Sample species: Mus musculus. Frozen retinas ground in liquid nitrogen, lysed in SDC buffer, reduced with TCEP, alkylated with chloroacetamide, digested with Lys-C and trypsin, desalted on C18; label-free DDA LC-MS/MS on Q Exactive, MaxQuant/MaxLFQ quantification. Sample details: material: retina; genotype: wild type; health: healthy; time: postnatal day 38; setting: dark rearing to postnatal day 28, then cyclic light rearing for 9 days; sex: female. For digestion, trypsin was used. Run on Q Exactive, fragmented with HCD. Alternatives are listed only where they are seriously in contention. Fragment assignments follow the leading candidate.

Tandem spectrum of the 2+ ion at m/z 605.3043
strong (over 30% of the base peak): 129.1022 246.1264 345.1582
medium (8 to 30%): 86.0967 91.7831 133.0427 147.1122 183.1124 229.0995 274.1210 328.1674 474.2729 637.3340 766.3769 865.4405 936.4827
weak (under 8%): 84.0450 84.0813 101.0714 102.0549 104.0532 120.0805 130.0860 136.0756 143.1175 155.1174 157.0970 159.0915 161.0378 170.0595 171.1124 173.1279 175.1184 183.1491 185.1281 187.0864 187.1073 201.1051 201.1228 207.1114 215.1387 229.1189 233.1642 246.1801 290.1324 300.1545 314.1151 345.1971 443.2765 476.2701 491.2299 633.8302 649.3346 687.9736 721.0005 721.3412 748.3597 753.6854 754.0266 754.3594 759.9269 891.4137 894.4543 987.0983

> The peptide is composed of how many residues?
Its length is 10 residues.

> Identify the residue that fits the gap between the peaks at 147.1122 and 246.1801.
Gap: 99.0679 | Match: valine (V) | Residue mass: 99.0684

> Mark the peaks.
y1 +K (147.1122), y2 +V (246.1801), y4 +PM (474.2729), y5 +Y (637.3340), y6 +E (766.3769), y7 +V (865.4405), y8 +A (936.4827), b2 +C[Carbamidomethyl]L (274.1210), b3 +A (345.1582), y1-18 (129.1022), y1-17 (130.0860), y6-18 (748.3597), a1 (133.0427), a2 (246.1264), internal-AV-28 (143.1175), internal-AV (171.1124), internal-LA (185.1281), internal-PM-28 (201.1051), internal-VE-28 (201.1228), internal-PM (229.0995), internal-VE (229.1189), internal-AVE (300.1545), internal-PMV (328.1674), internal-YPMV (491.2299), E-18 immonium (84.0450), K-17 immonium (84.0813), L/I immonium (86.0967), E immonium (102.0549), M immonium (104.0532), Y immonium (136.0756)

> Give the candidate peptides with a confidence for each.
  C[Carbamidomethyl]LAVEYPMVK (prob. 99%)

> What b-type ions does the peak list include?
b2 and b3.

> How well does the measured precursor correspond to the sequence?
The error is +0.6 ppm, given a calculated m/z of 605.3040.

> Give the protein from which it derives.
Phosducin (Pdc, Q9QW08), residues 155 to 164.

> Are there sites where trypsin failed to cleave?
There are none.